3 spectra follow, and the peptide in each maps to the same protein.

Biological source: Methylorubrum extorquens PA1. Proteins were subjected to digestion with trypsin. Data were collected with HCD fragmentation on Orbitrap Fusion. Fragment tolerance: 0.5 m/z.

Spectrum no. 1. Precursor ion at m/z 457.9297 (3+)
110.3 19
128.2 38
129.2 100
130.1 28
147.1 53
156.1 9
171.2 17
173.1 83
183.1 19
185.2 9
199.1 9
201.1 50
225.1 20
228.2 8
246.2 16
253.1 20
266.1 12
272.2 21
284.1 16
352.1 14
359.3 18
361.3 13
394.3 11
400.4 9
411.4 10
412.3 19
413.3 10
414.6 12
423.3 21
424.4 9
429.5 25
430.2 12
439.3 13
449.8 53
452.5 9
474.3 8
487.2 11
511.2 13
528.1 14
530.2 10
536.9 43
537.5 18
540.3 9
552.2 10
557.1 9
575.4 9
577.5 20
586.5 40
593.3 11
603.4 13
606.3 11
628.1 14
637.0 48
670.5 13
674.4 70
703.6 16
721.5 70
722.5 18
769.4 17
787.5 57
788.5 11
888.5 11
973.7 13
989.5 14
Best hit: VTVVDHPLVQHK
Estimated confidence: 99%
Alternatives: none in contention
Fragment ions:
129.2  y(1)-18
173.1  a(2)
721.5  y(6)
147.1  y(1)
201.1  b(2)
637.0  y(11)^2+
536.9  y(9)^2+
586.5  y(10)^2+
272.2  a(3)
110.3  immonium H
183.1  b(2)-18
412.3  y(3)
722.5  y(6) isotope
284.1  y(2)
973.7  y(8)
361.3  y(6)^2+
511.2  y(4)
266.1  y(2)-18
394.3  y(3)-18
606.3  y(5)-18
487.2  y(8)^2+

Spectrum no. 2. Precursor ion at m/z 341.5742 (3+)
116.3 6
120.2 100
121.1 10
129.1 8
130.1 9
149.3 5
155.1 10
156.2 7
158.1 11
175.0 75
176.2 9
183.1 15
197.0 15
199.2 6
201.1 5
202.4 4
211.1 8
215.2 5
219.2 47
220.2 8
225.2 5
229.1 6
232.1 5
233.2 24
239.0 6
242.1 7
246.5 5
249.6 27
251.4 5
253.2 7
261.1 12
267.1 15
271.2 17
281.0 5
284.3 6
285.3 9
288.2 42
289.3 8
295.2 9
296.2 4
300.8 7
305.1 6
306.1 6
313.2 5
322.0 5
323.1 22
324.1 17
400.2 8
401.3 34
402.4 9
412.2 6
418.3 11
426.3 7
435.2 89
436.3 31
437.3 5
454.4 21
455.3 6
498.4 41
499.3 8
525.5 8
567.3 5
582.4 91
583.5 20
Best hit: KLVLAPILR
Estimated confidence: 99%
Alternatives: none in contention
Fragment ions:
175.0  y(1)
288.2  y(2)
498.4  y(4)
401.3  y(3)
249.6  y(4)^2+
454.4  b(4)
158.1  y(1)-17
402.4  y(3) isotope
285.3  y(5)^2+
525.5  b(5)
499.3  y(4) isotope
242.1  b(2)
455.3  b(4) isotope
313.2  a(3)
225.2  b(2)-17

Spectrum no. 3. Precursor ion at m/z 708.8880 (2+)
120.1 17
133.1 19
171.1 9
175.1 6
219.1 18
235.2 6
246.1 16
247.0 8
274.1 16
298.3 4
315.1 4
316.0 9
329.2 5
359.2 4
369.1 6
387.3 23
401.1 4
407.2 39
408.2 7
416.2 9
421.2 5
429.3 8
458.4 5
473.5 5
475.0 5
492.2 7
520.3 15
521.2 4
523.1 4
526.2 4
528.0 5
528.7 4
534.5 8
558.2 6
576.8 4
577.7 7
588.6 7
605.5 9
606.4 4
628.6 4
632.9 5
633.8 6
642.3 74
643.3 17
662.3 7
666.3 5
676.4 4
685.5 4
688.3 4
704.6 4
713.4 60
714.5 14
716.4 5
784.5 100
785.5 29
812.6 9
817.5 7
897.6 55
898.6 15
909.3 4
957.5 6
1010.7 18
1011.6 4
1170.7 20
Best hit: FVC(cam)LLAAPEGIAR
Estimated confidence: 99%
Alternatives: none in contention
Fragment ions:
784.5  y(8)
642.3  y(6)
713.4  y(7)
897.6  y(9)
407.2  b(3)
785.5  y(8) isotope
1170.7  y(11)
219.1  a(2)
1010.7  y(10)
643.3  y(6) isotope
246.1  y(2)
520.3  b(4)
898.6  y(9) isotope
714.5  y(7) isotope
416.2  y(4)
605.5  a(5)
492.2  a(4)
408.2  b(3) isotope
175.1  y(1)
1011.6  y(10) isotope
521.2  b(4) isotope
359.2  y(3)
676.4  a(6)

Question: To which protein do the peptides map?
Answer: Uracil phosphoribosyltransferase (upp, A0A1S1P807).

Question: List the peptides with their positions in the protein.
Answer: VTVVDHPLVQHK (11-22), KLVLAPILR (78-86), FVCLLAAPEGIAR (164-176).

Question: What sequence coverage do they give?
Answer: The coverage comes to 34 of 216 residues, or 16%.